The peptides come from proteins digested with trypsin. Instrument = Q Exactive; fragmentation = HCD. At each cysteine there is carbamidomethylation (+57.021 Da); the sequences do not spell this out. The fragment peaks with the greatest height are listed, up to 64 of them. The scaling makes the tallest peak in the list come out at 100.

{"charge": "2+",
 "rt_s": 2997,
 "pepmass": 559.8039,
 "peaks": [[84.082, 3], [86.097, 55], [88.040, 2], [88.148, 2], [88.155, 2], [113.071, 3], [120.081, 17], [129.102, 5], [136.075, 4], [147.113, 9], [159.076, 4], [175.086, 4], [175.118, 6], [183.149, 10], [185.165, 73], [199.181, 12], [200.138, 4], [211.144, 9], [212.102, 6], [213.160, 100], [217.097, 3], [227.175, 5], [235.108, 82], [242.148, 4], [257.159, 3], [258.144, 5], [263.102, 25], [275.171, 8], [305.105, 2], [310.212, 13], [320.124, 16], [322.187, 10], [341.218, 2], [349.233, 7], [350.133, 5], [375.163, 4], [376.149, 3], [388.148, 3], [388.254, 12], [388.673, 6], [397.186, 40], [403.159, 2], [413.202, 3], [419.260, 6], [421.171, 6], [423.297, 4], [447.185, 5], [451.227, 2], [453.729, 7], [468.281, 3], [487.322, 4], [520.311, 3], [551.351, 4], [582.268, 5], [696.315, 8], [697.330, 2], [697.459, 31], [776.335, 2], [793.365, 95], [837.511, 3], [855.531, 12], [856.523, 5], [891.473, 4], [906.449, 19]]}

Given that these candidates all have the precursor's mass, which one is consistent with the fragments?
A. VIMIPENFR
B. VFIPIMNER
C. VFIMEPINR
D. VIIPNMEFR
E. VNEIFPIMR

VIIPNMEFR, labeled D. Count of matched b and y ions: 5 for A, 1 for B, 1 for C, 11 for D and 1 for E.

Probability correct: 99%
Ions assigned:
175.118 → y1 +R
322.187 → y2 +F
451.227 → y3 +E
582.268 → y4 +M
696.315 → y5 +N
793.365 → y6 +P
397.186 → y6²⁺
906.449 → y7 +I
453.729 → y7²⁺
213.160 → b2 +VI
423.297 → b4 +IP
776.335 → y6-NH3
388.673 → y6-NH3²⁺
520.311 → b5-NH3
185.165 → a2
183.149 → internal-IP-CO
199.181 → internal-II-CO
211.144 → internal-IP
212.102 → internal-PN
227.175 → internal-II
86.097 → imm L/I
120.081 → imm F